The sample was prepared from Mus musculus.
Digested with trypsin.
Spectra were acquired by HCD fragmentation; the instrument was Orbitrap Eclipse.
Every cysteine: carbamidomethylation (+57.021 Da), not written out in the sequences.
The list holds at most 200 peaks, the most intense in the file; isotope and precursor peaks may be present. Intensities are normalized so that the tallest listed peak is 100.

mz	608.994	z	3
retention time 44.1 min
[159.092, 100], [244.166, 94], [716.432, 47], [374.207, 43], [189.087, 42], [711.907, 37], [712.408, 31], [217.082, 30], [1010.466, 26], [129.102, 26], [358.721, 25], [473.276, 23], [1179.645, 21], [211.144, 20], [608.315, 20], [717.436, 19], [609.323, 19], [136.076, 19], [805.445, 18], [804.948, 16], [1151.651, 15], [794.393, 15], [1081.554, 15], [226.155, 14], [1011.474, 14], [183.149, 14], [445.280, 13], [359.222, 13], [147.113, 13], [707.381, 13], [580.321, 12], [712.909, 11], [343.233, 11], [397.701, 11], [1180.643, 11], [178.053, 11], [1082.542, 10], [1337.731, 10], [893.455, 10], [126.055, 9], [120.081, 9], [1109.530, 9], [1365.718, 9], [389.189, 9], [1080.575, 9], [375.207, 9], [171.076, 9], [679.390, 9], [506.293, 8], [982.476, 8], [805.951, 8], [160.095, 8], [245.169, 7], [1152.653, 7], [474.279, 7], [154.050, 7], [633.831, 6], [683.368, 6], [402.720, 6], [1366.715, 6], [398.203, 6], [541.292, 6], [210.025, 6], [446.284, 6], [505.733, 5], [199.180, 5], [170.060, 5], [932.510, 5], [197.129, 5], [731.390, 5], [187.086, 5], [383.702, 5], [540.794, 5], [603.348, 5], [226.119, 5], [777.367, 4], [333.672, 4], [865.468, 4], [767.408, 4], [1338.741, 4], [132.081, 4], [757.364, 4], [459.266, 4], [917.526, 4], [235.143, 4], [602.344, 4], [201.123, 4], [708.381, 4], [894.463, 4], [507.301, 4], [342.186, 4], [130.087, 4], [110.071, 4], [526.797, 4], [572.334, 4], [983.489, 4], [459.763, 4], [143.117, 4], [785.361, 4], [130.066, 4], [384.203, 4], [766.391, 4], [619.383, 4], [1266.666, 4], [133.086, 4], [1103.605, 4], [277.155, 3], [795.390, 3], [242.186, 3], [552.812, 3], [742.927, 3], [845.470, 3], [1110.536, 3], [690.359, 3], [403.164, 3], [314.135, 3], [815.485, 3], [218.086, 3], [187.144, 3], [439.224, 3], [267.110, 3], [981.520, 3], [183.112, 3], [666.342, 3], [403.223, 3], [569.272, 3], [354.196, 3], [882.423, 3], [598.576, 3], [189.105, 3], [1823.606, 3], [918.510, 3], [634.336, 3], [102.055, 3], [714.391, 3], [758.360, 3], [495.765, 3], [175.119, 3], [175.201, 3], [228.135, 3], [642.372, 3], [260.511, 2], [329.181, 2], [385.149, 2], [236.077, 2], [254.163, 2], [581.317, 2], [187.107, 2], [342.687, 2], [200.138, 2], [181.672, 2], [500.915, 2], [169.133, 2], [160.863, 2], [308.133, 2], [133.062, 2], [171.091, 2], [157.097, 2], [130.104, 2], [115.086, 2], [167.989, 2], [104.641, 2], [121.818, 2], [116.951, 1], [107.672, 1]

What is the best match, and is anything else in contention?
SEWPREPQVPLYVPK
P(correct): 0.99

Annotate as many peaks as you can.
y1 (147.113), y2 (244.166), y3 (343.233), y4 (506.293), y5 (619.383), y6 (716.432), y6^2 (358.721), y12^2 (711.907), y13^2 (804.948), b2 (217.082), b3 (403.164), b6 (785.361), b7 (882.423), b8 (1010.466), b8^2 (505.733), b9 (1109.530), y1-18 (129.102), y1-17 (130.087), y2-18 (226.155), y10-18 (1151.651), b3-18 (385.149), a2 (189.087), a6 (757.364), a8 (982.476), internal-VP-28 (169.133), internal-PL-28 (183.149), internal-VP (197.129), internal-QV-28 (200.138), internal-PL (211.144), internal-PQ (226.119), internal-QV (228.135), internal-PR (254.163), internal-LY (277.155), internal-PLY (374.207), internal-VPLY (473.276), internal-PREPQ (608.315), internal-PREPQV (707.381), imm(E) (102.055), imm(Y) (136.076), imm(W) (159.092), y1-18+i (130.104), imm(W)+i (160.095), b2+i (218.086), y2+i (245.169), y6^2+i (359.222), internal-PLY+i (375.207), internal-VPLY+i (474.279), y4+i (507.301), internal-PREPQV+i (708.381), y12^2+i (712.408), y12^2+2i (712.909), y6+i (717.436), y13^2+i (805.445), y13^2+2i (805.951), b8+i (1011.474), b9+i (1110.536), y10-18+i (1152.653)

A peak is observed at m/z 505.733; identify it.
m/z: 505.733 | Ion: b8^2 | Description: the first 8 residues (SEWPREPQ), charge 2+

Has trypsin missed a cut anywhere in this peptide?
Number missed: 1, directly after R5.